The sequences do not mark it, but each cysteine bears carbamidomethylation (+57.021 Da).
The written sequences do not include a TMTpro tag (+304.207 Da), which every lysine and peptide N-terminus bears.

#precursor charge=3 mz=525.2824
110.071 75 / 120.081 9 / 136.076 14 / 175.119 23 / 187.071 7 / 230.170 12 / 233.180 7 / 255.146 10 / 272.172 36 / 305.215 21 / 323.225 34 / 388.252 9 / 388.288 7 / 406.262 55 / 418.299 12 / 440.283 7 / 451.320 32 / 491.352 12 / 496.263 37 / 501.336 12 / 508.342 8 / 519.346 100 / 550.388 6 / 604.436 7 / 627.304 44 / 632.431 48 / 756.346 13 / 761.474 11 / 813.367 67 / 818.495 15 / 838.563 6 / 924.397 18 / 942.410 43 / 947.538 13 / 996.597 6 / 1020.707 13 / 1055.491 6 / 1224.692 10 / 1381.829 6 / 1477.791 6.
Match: TLLEGEMSHPR - 0.99
Mods: only the fixed ones | Elemental formula: C61[13C]7H113N17[15N]2O21S | Calculated mass: 1572.8255 Da | Share of listed intensity explained: 77% | Order not fixed by the main ion series: S8-H9
Interpreted peaks:
* 519.346 = b(2)
* 110.071 = imm H
* 813.367 = y(7)
* 406.262 = b(1)
* 632.431 = b(3)
* 627.304 = y(5)
* 942.410 = y(8)
* 496.263 = y(4)
* 272.172 = y(2)
* 175.119 = y(1)
* 305.215 = tag ion
* 924.397 = y(8)-H2O
* 818.495 = b(5)
* 756.346 = y(6)
* 947.538 = b(6)
* 491.352 = a(2)
* 501.336 = b(2)-H2O
* 761.474 = b(4)
* 255.146 = y(2)-NH3
* 604.436 = a(3)
* 187.071 = internal EG
* 1055.491 = y(9)

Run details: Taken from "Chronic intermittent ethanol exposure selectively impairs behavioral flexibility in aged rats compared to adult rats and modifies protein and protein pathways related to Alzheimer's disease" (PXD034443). The sample derives from Rattus norvegicus. Experimental condition: material: hippocampus; time: aged (70 weeks old at start); tmt mix: ethanol gavage and water gavage rats; fraction: 21. Protein digestion was performed with trypsin. The mass spectrometer used for acquisition was Q Exactive HF.